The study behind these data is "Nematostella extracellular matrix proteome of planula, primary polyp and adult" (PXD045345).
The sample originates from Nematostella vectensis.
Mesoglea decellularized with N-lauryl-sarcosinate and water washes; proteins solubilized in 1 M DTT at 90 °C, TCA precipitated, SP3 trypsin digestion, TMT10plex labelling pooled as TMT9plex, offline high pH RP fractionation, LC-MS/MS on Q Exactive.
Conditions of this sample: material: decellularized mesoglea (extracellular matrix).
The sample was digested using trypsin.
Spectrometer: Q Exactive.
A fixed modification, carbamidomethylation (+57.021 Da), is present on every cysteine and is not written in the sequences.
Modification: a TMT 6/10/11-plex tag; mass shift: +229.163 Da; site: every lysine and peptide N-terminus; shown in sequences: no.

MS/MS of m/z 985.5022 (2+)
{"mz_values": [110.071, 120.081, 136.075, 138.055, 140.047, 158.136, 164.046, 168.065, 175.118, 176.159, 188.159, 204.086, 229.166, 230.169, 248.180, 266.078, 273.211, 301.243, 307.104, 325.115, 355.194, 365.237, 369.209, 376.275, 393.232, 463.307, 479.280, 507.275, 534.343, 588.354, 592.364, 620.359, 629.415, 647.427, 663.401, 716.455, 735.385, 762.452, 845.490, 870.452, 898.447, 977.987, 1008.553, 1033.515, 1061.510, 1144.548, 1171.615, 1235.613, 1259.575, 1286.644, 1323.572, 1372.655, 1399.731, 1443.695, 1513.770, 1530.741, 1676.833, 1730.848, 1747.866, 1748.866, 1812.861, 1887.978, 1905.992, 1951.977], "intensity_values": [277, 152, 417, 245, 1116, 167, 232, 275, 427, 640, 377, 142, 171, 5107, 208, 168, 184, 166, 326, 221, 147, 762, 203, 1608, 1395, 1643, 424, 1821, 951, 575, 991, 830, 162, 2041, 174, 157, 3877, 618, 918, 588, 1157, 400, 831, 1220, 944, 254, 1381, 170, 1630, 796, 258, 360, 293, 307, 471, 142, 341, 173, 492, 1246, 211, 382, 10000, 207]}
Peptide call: YNIDYYM[+15.9949]DLASK (high)
Theoretical neutral mass: 1968.9909 Da; Mass error: -0.5 ppm; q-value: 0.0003; Source protein: Pyruvate carboxylase (NEMVEDRAFT_v1g178585, A7RIZ1); Residues: 736-747; Order not fixed by the main ion series: none
Fragment ions:
ion	m/z
y1	376.275
y2	463.307
y3	534.343
y4	647.427
y5	762.452
y8	1235.613
b1	393.232
b2	507.275
b3	620.359
b4	735.385
b5	898.447
b6	1061.510
b8	1323.572
y4-H2O	629.415
y6-CH4SO	845.490
y7-CH4SO	1008.553
y8-CH4SO	1171.615
y9-CH4SO	1286.644
y10-CH4SO	1399.731
y11-CH4SO	1513.770
b7-CH4SO	1144.548
b8-CH4SO	1259.575
b9-CH4SO	1372.655
b10-CH4SO	1443.695
a1	365.237
a2	479.280
a3	592.364
a5	870.452
a6	1033.515
Y immonium	136.075
whole tag	230.169